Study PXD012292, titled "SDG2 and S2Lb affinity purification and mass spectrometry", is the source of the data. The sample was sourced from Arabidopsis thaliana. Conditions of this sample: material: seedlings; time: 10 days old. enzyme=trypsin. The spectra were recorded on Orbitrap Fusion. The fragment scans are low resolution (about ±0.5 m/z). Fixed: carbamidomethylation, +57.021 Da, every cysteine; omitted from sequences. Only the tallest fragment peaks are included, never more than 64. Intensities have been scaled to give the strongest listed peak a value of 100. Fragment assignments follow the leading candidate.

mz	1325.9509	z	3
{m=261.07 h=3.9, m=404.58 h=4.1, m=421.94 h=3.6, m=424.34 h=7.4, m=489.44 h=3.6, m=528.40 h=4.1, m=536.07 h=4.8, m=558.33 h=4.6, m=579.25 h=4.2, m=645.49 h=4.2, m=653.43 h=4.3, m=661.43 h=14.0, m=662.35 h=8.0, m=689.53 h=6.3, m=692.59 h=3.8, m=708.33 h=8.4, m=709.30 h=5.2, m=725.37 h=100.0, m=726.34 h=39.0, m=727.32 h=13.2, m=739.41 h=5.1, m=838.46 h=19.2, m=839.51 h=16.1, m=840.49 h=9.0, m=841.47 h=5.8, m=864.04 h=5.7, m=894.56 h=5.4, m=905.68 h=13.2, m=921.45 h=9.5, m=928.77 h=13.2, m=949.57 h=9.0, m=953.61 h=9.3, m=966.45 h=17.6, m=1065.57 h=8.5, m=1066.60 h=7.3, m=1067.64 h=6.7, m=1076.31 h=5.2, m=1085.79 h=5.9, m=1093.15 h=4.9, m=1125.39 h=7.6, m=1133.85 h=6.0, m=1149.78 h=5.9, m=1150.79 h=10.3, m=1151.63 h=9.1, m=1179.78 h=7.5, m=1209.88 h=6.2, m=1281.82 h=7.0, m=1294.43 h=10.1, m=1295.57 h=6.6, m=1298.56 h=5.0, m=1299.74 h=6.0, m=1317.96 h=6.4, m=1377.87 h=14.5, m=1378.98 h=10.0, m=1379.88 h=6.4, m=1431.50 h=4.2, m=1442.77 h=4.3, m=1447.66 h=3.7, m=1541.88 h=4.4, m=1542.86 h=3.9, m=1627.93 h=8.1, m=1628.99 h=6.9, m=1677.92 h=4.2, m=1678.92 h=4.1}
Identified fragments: y2 (261.07), y3 (424.34), y6 (725.37), y7 (838.46), y8 (966.45), y9 (1065.57), y10 (1179.78), y12 (1377.87), y12^2+ (689.53), y15 (1677.92), b7 (739.41), b13 (1442.77), b14 (1541.88), y6-17 (708.33), y8-17 (949.57), b6-18 (558.33), b9-18 (921.45), a15 (1627.93), y6 iso1 (726.34), y12 iso1 (1378.98), b14 iso1 (1542.86), y15 iso1 (1678.92)
Peptide matches: {"MGGTTQYTVNNQM(ox)VNATLMNIADNPTNVQLPGM(ox)YNK": "75%", "MGGTTQYTVNNQMVNATLM(ox)NIADNPTNVQLPGM(ox)YNK": "10%"}
Measured neutral mass: 3974.831 Da